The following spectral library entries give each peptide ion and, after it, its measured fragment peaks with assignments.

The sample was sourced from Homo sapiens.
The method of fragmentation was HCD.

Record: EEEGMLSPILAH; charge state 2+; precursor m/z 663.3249
102.055 408 a1
104.053 122 immonium M
110.071 592 immonium H
120.081 688
124.449 74
129.102 139
130.050 81
130.087 78
136.075 180
156.077 821 y1
159.092 91
171.148 77
173.128 369 int LS-CO
183.149 127 int PI-CO
187.071 426 int EG
189.070 84 int GM
195.076 144
201.124 119 int LS
211.144 122 int PI
213.086 319
227.113 525 y2
231.098 683 a2
241.082 999 b2-H2O
259.092 351 b2
297.108 103
298.174 87 int LSP
318.114 92 int EGM
324.226 90 int PIL
340.197 467 y3
341.137 79
370.124 82 b3-H2O
395.268 85
409.134 173
409.880 84
411.260 135 int LSPI
427.146 825 b4-H2O
428.143 137
453.285 86 y4
482.295 158
550.334 722 y5
637.367 705 y6
656.303 81
750.457 521 y7
938.506 331 y9
1116.263 100
How sure: 0.99